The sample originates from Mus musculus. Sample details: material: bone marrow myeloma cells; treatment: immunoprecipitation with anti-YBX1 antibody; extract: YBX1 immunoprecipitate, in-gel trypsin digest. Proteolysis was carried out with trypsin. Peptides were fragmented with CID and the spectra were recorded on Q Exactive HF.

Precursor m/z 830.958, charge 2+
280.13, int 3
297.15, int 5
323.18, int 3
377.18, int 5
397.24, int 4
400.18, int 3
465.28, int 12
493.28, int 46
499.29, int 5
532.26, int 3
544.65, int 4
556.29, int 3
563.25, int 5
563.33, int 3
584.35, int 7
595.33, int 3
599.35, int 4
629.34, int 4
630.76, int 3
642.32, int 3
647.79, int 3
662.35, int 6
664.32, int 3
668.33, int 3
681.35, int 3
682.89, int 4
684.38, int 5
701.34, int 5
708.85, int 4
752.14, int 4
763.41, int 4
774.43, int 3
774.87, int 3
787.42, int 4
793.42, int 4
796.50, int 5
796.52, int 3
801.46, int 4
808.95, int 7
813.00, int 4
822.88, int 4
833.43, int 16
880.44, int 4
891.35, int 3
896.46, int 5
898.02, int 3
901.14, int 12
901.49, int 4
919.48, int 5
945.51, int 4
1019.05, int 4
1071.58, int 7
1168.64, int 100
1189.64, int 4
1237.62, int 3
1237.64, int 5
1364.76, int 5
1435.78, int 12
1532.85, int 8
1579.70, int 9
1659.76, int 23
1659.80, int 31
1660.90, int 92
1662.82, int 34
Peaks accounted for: {"1071.58": "y10+", "1168.64": "y11+", "1364.76": "y13+", "682.89": "y13++", "1435.78": "y14+", "1532.85": "y15+", "297.15": "b3+", "493.28": "b5+", "465.28": "a5+", "1660.90": "parent+"}
Rank 1: [+57.0215]-APAPVPPGTVTQVDVR
Certainty: tentative, 40%
Precursor neutral mass: 1659.901 Da